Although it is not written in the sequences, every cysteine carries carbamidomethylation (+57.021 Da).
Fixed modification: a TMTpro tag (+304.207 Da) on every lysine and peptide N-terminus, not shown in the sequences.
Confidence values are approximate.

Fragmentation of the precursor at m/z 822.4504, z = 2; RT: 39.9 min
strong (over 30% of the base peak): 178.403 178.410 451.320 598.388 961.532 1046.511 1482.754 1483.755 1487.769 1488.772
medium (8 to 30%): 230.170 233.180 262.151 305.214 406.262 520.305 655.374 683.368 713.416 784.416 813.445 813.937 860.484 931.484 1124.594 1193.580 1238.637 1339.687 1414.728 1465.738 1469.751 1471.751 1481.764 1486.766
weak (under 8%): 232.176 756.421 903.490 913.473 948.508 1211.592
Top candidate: TNYTFDFK, 0.99
Modifications: only the fixed ones | Chemical formula: C65[13C]14H116N12[15N]4O21 | Monoisotopic mass: 1642.8852 Da | Share of listed intensity explained: 52% | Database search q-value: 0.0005 | Order not fixed by the main ion series: none
Peak identities:
b6 1046.51
y2 598.39
y5 961.53
y1 451.32
y3 713.42
y4 860.48
b3 683.37
b4 784.42
b1 406.26
b2 520.31
b7 1193.58
cleaved tag 305.21
y6 1124.59
y7 1238.64
a3 655.37
b5 931.48
p-H2O 2+ 813.45
p-NH3 2+ 813.94
b5-H2O 913.47
a5 903.49
a4 756.42

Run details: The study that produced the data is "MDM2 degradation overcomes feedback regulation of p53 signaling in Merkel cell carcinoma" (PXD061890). Species sampled: Homo sapiens. Proteins were proteolysed with trypsin. Acquisition details: instrument Orbitrap Fusion Lumos, fragmentation HCD.